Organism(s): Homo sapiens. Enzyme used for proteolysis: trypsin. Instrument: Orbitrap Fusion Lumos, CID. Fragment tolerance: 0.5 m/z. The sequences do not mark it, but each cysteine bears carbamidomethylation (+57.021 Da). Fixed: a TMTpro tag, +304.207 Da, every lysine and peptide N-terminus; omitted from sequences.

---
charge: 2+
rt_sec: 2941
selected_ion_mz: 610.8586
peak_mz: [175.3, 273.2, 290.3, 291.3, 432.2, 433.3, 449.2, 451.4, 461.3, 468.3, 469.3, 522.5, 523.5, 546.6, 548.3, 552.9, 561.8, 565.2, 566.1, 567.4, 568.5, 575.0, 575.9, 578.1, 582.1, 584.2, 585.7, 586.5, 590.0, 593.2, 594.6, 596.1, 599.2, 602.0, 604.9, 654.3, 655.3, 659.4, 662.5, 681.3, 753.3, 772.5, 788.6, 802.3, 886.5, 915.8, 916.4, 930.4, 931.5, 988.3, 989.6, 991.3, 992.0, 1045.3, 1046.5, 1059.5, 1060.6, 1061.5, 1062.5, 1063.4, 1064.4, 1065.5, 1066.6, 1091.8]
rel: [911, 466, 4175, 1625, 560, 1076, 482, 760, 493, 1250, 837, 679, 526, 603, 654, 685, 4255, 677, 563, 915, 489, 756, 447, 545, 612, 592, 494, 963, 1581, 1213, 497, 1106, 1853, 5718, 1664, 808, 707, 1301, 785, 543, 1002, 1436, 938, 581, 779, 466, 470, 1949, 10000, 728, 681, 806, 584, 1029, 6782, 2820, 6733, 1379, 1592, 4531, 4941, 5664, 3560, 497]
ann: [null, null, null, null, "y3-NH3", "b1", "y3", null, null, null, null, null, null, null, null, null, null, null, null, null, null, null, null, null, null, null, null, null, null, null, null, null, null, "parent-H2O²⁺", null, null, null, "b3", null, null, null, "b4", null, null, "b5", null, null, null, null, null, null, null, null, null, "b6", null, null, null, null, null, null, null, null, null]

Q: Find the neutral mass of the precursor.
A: The m/z less the proton mass (1.00728), all multiplied by 2, is 1219.703 Da.

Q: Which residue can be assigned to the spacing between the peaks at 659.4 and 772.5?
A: Here the gap is 113.1, a match for leucine or isoleucine (L/I) with its residue mass of 113.1.

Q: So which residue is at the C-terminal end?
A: Arginine, i.e. R.

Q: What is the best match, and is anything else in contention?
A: QLLLNCR (0.95)

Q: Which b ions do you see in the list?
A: b1, b3, b4, b5 and b6.

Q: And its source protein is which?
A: F-box only protein 6 (FBXO6, Q9NRD1), residues 32 to 38 (shared; other genes: 1).

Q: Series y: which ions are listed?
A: y3.